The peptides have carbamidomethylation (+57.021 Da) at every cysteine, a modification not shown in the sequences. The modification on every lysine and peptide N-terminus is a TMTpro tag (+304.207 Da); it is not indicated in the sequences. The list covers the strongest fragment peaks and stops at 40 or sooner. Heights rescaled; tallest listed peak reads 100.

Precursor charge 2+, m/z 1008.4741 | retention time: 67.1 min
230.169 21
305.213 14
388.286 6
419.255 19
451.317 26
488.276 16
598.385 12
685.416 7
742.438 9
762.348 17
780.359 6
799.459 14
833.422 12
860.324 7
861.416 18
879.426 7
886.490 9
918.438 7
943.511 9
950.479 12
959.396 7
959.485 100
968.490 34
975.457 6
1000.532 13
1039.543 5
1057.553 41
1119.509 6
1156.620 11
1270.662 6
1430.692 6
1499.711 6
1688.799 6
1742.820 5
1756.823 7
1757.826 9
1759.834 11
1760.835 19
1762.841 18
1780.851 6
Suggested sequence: NS[+79.9663]CNVGGGSGGSFK
P(correct): 0.99
Modified residues: phosphorylation on S2; Theoretical neutral mass: 2014.9429 Da; Cleavages seen: 13 of 13; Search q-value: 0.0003
Peak assignments:
451.32	y1+
598.39	y2+
685.42	y3+
742.44	y4+
799.46	y5+
886.49	y6+
943.51	y7+
1000.53	y8+
1057.55	y9+
1156.62	y10+
1270.66	y11+
1430.69	y12+
419.26	b1+
860.32	b4+
959.40	b5+
1039.54	y9-H2O+
1499.71	y13-H3PO4+
488.28	b2-H3PO4+
762.35	b4-H3PO4+
861.42	b5-H3PO4+
918.44	b6-H3PO4+
975.46	b7-H3PO4+
1119.51	b9-H3PO4+
959.49	prec-H3PO4++
305.21	intact tag

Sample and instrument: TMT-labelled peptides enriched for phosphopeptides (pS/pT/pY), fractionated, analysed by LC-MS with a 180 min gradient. Sample details: fraction: 1. Protease for the digest: trypsin. The peptide ions were fragmented by HCD.